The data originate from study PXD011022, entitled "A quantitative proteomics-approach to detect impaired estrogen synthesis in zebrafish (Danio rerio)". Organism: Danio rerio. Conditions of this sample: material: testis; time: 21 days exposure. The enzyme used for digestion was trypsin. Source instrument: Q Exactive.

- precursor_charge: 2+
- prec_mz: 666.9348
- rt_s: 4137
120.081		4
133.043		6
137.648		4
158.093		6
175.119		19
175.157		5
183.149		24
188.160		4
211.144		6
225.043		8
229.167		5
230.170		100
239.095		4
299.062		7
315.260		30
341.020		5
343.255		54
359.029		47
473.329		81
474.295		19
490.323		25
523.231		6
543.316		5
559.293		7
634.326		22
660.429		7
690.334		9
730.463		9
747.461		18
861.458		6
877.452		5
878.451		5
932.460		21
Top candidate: (+229.16)-LFIGSIPK(+229.16)
Probability: 0.99
Other contenders: none
Modifications: a TMT 6/10/11-plex tag on the N-terminus and a TMT 6/10/11-plex tag on K8; Formula: C59[13C]8H111N11[15N]2O14; Precursor error: -2.4 ppm; Intensity explained: 56%; Backbone bonds with an ion: 6 of 7; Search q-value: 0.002; Organism: Danio rerio; Residues the ladder does not order: P7-K8
Matched peaks:
* 473.329 = y2 +PK(+229.16)
* 730.463 = y5 +GSI
* 343.255 = b1 +(+229.16)-L
* 490.323 = b2 +F
* 660.429 = b4 +IG
* 747.461 = b5 +S
* 315.260 = a1
* 120.081 = immonium F
* 230.170 = tag ion